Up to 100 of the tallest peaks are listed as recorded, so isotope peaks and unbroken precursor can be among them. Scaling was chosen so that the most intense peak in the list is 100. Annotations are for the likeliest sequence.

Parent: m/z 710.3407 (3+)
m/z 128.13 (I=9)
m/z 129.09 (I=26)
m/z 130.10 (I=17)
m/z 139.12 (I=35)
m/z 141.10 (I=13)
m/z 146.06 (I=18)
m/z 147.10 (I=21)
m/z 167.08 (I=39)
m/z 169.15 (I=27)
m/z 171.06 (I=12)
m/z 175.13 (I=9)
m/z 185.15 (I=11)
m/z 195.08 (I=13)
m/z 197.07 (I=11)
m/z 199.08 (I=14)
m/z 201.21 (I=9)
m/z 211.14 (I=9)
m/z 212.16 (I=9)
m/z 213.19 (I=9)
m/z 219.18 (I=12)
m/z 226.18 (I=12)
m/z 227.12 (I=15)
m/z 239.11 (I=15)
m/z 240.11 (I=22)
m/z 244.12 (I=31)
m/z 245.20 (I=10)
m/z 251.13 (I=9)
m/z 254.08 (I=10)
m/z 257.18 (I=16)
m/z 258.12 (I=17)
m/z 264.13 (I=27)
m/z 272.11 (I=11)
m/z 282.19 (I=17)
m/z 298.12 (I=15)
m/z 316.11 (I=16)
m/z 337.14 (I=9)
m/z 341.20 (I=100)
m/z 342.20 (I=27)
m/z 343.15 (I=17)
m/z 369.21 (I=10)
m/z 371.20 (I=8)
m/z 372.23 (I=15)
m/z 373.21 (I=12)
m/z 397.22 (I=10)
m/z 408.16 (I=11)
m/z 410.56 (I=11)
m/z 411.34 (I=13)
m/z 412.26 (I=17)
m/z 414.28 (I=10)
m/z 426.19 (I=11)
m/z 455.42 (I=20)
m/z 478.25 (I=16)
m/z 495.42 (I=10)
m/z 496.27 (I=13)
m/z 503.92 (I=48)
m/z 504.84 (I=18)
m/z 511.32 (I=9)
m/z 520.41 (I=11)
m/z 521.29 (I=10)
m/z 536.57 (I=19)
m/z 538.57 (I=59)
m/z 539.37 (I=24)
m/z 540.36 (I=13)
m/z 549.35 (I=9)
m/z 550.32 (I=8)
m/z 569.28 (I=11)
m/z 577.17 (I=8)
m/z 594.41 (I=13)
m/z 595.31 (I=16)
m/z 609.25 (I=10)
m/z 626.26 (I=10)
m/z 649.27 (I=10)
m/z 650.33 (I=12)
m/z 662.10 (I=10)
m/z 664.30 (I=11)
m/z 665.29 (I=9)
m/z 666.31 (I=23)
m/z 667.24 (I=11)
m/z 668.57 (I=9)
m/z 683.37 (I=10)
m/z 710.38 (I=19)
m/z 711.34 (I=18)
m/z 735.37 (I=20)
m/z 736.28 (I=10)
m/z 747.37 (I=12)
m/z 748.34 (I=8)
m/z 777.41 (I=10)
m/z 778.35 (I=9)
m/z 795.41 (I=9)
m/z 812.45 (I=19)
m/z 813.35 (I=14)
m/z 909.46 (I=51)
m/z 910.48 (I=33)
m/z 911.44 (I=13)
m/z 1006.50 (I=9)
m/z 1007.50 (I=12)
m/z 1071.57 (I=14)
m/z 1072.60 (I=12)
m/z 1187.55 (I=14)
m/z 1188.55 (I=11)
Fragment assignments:
  147.10 y(1)
  239.11 b(2)-H2O
  240.11 b(2)-NH3
  257.18 b(2)
  426.19 y(4)-H3PO4
  520.41 b(9)++ or b(5)-H2O
  538.57 b(5)
  594.41 y(11)++
  650.33 y(6)-H3PO4 or b(6)-NH3
  777.41 b(7)-H2O
  795.41 b(7)
  1187.55 y(11)
  1188.55 y(11) iso1
Interpretation: QQPALEQFPEAAAHST[+79.9663]PVK 0.80; else QQPALEQFPEAAAHS[+79.9663]TPVK 0.10
Species: Mus musculus

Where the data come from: The sample was taken from Mus musculus. The instrument in this experiment was Orbitrap Fusion Lumos. Fragments were measured at unit resolution, so match them within 0.5 m/z.